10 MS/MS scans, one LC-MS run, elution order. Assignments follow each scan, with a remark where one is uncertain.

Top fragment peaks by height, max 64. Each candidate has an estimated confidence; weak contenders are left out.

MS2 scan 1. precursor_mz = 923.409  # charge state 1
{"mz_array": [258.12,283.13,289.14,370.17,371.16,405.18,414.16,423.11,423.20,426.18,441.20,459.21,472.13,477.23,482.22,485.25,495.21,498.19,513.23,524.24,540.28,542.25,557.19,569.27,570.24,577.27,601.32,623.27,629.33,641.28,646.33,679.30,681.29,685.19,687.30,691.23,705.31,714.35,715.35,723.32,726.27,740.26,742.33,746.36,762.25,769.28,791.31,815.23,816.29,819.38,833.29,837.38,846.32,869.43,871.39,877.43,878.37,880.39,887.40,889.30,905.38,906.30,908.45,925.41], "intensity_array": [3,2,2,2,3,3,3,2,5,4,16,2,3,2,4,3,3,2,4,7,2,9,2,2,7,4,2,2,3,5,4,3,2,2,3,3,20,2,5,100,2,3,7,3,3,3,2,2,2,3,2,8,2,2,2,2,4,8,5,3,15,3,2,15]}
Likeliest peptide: AEPGSAGATY (firm)
Mods: none
Bond coverage: 7 of 9
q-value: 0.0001
Protein match: Tapasin-related protein (TAPBPL, Q9BX59)
Peak identities: y8 723.32, y8-H2O 705.31, internal PGSAGA 441.20, p-H2O 905.38, a7 542.25, b9 742.33, b7 570.24, b8 641.28, y5 482.22, b6 513.23, b6-H2O 495.21, internal PGSAG 370.17, y2 283.13, y6 569.27, b8-H2O 623.27

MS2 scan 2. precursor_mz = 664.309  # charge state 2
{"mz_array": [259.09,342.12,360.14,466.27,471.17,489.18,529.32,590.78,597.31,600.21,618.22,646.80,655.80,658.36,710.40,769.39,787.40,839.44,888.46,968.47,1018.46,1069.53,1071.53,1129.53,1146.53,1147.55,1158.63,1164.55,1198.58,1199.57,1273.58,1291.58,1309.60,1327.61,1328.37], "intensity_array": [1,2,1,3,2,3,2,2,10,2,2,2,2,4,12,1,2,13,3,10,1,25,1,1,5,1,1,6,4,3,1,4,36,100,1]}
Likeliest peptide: EETEELMRKY (firm)
Mods: none
Bond coverage: 9 of 9
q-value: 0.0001
Protein match: Utrophin (UTRN, P46939)
Peak identities: p 1327.61, y8 1069.53, y6 839.44, y5 710.40, y7 968.47, y4 597.31, b9 1146.53, y9 1198.58, y3 466.27, b4 489.18, p-NH3(2+) 655.80, b5 618.22, b4-H2O 471.17, internal LMRK 529.32, b3-H2O 342.12, y9-H2O(2+) 590.78, b5-H2O 600.21, b3 360.14, b8 1018.46, b9+i 1147.55, b9-NH3 1129.53, b2 259.09

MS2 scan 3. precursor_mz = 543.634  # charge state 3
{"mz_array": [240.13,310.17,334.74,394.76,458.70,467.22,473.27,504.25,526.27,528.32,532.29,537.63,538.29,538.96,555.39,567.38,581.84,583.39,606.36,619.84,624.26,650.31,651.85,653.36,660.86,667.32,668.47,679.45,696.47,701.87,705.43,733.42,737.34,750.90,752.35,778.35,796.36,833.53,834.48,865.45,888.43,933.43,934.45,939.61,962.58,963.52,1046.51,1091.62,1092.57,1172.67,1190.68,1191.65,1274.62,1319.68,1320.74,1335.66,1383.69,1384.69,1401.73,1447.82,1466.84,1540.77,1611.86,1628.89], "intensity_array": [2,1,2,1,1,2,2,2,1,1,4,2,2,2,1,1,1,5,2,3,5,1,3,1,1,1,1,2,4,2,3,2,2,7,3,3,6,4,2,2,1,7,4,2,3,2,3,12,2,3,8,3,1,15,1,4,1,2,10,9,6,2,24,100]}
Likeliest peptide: KVKNIIHEEVEKY (firm)
Mods: none
Bond coverage: 10 of 12
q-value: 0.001
Protein match: Interferon-induced GTP-binding protein Mx2 (MX2, P20592)
Peak identities: p 1628.89, b9 1091.62, y11 1401.73, b12 1447.82, b10 1190.68, y7 933.43, y12(2+) 750.90, y6 796.36, b5 583.39, b6 696.47, b7 833.53, y7+i 934.45, b11-NH3(2+) 651.85, y8 1046.51, b10-H2O 1172.67, b8 962.58, y6-H2O 778.35, p-H2O(3+) 537.63, y4 538.29, y7(2+) 467.22, b6-NH3 679.45, b8-NH3(2+) 473.27, y11-NH3 1384.69, y7-NH3(2+) 458.70, y11-H2O 1383.69, a6 668.47, y5-NH3 650.31, a5 555.39, y5 667.32, y2 310.17

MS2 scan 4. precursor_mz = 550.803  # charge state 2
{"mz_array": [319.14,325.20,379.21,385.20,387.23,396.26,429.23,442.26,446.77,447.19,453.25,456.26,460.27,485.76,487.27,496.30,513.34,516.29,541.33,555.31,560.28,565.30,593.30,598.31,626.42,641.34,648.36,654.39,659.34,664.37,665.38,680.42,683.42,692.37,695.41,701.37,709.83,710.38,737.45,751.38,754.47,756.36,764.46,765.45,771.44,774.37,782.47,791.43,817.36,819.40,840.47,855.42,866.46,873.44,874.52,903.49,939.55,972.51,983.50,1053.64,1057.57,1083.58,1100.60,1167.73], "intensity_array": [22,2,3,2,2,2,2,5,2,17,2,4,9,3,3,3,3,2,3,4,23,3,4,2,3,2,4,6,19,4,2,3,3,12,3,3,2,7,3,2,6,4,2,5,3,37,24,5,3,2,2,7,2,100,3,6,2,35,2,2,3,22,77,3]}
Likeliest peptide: KVVDVIGAHY (firm)
Mods: none
Bond coverage: 8 of 9
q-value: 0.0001
Protein match: Galactocerebrosidase (GALC, P54803)
Peak identities: y8 873.44, p 1100.60, y7 774.37, y9 972.51, b8 782.47, y5 560.28, y2 319.14, y6 659.34, y4 447.19, b9(2+) 460.27, y8-H2O 855.42, a8 754.47, b8-NH3 765.45, b4 442.26, y7-H2O 756.36, b5 541.33, internal IGAH 379.21, a5 513.34, b8-H2O 764.46, internal DVIG 385.20

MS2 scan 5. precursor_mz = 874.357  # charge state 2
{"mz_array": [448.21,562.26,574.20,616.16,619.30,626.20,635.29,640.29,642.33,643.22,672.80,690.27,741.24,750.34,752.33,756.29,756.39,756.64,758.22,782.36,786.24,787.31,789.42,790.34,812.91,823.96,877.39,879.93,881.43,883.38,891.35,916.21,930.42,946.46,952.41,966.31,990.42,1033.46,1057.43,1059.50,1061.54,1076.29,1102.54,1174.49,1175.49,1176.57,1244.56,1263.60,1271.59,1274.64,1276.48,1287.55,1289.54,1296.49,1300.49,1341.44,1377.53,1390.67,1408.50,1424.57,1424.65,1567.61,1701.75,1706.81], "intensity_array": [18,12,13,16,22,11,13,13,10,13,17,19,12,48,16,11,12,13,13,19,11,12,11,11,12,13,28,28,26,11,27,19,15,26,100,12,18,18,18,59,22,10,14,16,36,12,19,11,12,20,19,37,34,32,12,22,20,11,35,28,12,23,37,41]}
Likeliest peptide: RGAYGGGYGGYDDYGGY (good)
Mods: none
Bond coverage: 7 of 16
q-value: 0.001
Protein match: Heterogeneous nuclear ribonucleoprotein H2 (HNRNPH2, P55795)
Peak identities: b11 1059.50, b13 1289.54, b7 619.30, b8 782.36, b12 1174.49, y5 574.20, y9 966.31, b6 562.26, y13 1300.49

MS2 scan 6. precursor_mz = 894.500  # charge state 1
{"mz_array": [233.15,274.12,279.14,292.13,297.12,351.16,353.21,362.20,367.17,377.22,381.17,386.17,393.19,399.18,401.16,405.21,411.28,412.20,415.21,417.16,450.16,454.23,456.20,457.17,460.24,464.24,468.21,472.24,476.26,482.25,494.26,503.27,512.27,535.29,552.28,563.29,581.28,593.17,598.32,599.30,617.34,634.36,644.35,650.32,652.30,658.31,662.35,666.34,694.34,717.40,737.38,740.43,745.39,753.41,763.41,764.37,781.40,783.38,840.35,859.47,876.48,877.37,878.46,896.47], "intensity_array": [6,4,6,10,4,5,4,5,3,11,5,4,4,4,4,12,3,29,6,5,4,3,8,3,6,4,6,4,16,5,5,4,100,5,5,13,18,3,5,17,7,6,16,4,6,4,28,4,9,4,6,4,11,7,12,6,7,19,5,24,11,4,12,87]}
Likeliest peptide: GPHIASVTL (firm)
Mods: none
Bond coverage: 7 of 8
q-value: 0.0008
Protein match: Vacuole membrane protein 1 (VMP1, Q96GC9)
Peak identities: b7 662.35, b5 476.26, b7-H2O 644.35, b6 563.29, b4 405.21, b8 763.41, b8-H2O 745.39, p-H2O 876.48, a4 377.22, b3 292.13, y2 233.15, a7 634.36, a6 535.29, y7 740.43

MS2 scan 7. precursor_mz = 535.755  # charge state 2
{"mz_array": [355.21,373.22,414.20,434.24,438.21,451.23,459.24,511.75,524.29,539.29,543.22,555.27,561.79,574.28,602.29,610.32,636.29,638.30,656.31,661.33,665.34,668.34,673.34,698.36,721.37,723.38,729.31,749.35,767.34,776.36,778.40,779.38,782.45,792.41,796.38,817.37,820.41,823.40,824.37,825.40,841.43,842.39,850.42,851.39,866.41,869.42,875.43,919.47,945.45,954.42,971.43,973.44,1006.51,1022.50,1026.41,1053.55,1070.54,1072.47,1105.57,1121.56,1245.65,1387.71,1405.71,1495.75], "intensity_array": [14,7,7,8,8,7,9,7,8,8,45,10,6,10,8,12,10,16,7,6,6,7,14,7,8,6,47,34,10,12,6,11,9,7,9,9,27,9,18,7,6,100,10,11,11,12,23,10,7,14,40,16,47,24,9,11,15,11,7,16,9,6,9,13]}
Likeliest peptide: VEIWHGGSW (firm)
Mods: none
Bond coverage: 7 of 8
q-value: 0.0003
Protein match: Scavenger receptor cysteine-rich type 1 protein M130 (CD163, Q86VB7)
Peak identities: y7 842.39, y6 729.31, y5 543.22, y8 971.43, y7-H2O 824.37, b7 779.38, b8 866.41, b5 665.34

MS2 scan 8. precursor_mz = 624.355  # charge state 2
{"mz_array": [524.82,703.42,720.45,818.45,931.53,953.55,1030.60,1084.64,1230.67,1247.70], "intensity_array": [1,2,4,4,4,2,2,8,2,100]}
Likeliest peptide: AEVLDLRRLY (tentative)
Peak identities: p 1247.70, y6-NH3 818.45, y5 720.45, y7-NH3 931.53, y8-NH3 1030.60, b8 953.55, y5-NH3 703.42, b9-H2O(2+) 524.82

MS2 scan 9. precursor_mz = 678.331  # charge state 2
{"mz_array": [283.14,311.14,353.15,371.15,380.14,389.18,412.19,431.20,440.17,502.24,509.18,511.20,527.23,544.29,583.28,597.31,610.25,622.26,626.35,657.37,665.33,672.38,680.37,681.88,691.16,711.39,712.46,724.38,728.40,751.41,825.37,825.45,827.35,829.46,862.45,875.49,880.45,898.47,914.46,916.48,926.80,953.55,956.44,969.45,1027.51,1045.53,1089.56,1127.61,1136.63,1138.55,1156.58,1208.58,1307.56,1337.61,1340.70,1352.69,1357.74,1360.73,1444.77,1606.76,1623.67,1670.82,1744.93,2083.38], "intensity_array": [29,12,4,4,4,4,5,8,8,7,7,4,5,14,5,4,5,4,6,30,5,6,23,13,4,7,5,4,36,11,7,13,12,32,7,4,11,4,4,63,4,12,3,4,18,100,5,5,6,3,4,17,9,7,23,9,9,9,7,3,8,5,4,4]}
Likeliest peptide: FYESTALIQHF (firm)
Mods: none
Bond coverage: 8 of 10
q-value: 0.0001
Protein match: Zinc finger protein 460 (ZNF460, Q14592)
Peak identities: y9 1045.53, y8 916.48, y6 728.40, y7 829.46, y5 657.37, a2 283.14, y9-H2O 1027.51, y10 1208.58, y4 544.29, b2 311.14, y3 431.20, b3 440.17, y6-NH3 711.39, a3 412.19, b5-H2O 610.25, y8-H2O 898.47

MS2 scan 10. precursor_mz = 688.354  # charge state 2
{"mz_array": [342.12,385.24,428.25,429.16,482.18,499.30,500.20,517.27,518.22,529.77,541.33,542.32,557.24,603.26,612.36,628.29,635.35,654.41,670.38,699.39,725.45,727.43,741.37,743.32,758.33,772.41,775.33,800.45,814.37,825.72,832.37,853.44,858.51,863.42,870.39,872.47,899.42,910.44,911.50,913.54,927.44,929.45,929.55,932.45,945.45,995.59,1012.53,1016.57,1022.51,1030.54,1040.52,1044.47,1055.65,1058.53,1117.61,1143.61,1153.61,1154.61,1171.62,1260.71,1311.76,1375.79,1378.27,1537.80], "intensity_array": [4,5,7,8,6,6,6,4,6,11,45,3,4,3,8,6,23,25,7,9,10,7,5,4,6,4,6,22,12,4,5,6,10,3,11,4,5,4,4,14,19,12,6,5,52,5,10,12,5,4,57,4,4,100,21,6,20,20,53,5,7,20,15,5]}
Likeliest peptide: EETSAKEGLLLW (firm)
Mods: none
Bond coverage: 9 of 11
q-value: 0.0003
Peak identities: b10 1058.53, b10-H2O 1040.52, b11 1171.62, b9 945.45, y10 1117.61, b11-H2O+i 1154.61, b11-H2O 1153.61, b9-H2O 927.44, b8-H2O 814.37, y9 1016.57, b10(2+) 529.77, y7 858.51, b4-H2O 429.16, internal KEGL 428.25, y8 929.55, b7 775.33, b5 518.22, b6-H2O 628.29, a11 1143.61, b5-H2O 500.20, b8 832.37, a10 1030.54, b3-H2O 342.12

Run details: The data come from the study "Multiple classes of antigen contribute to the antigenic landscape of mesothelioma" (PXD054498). The sample analysed here came from Homo sapiens. Conditions of this sample: material: pleural effusion cells; clinical group: epithelioid malignant pleural mesothelioma; extract: HLA class I peptides (W6/32 immunoprecipitation). Note that the peptides were measured with no protease digestion. Analysis was carried out on Bruker Daltonics timsTOF series.